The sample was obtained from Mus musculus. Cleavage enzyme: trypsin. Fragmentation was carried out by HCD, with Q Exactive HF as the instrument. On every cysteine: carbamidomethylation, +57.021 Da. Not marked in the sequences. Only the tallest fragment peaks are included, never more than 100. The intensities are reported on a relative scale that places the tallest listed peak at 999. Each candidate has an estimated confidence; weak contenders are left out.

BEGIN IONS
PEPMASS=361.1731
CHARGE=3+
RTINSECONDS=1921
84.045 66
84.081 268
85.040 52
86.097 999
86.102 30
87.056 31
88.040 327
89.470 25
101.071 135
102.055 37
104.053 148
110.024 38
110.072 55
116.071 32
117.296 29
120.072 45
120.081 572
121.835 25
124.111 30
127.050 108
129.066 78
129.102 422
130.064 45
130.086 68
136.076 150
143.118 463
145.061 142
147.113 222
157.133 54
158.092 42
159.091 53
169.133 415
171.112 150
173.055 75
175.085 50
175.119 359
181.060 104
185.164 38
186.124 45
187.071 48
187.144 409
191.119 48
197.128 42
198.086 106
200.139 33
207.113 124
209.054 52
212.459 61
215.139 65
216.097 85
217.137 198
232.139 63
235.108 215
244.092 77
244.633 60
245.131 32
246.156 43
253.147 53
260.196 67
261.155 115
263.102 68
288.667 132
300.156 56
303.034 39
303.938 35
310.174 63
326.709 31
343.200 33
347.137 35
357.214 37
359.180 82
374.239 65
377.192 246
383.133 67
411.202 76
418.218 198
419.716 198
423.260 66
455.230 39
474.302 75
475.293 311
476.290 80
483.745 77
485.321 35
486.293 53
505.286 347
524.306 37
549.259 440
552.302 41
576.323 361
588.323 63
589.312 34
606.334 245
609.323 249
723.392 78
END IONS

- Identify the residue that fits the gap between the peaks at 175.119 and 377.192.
  The peaks are 202.073 apart, matching tryptophan (W) with oxidation with residue mass 202.074.

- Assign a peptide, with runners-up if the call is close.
  DGADFAKW[Oxidation]R
Confidence in the match: probable
Could also be: nothing close

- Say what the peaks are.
  120.081: imm F, 576.323: y4+, 175.119: y1+, 505.286: y3+, 88.040: a1+, 84.081: imm K-NH3, 377.192: y2+, 419.716: y6++, 145.061: a2+, 288.667: y4++, 216.097: a3+, 359.180: y2-H2O+, 723.392: y5+, 244.092: b3+, 483.745: y8++, 411.202: y6-NH3++, 173.055: b2+, 244.633: y3-NH3++, 253.147: y3++, 159.091: imm W, 158.092: y1-NH3+, 455.230: y7++

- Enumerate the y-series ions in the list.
  y1, y2, y3, y4, y5, y6, y7 and y8.

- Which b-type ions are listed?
  b2 and b3.

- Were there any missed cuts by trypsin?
  Missed cleavages: 1; C-terminal to K7.